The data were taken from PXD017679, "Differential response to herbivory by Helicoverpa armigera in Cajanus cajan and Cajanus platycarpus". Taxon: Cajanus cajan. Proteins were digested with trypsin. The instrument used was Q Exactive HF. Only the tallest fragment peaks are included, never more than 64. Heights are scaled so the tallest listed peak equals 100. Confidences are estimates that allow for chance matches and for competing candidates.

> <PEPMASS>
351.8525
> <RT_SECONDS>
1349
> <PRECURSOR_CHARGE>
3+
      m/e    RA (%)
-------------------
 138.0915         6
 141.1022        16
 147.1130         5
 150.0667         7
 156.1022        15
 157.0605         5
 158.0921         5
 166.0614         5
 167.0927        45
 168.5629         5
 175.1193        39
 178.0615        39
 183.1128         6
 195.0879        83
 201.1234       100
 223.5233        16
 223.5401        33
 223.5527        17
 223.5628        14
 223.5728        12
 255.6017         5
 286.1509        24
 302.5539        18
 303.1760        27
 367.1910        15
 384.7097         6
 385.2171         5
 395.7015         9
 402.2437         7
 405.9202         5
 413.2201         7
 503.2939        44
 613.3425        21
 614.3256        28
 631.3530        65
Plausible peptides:
1. DLGHQTVQR	near certain
Modified residues: none | Theoretical neutral mass: 1052.5363 Da | Intensity explained: 67% | Bonds covered: 7 of 8 | From protein: UDP-glucose:glycoprotein glucosyltransferase 1 (KK1_017746, A0A151T7Z7) | Organism: Cajanus cajan | Precursor neutral mass: 1052.536 Da
Peak annotations: y1 at 175.12, y2 at 303.18, y3 at 402.24, y4 at 503.29, y5 at 631.35, y6^2 at 384.71, y7^2 at 413.22, y1-17 at 158.09, y2-17 at 286.15, y3-17 at 385.22, y5-18 at 613.34, y5-17 at 614.33, a2 at 201.12, internal GH-28 at 167.09, internal GH at 195.09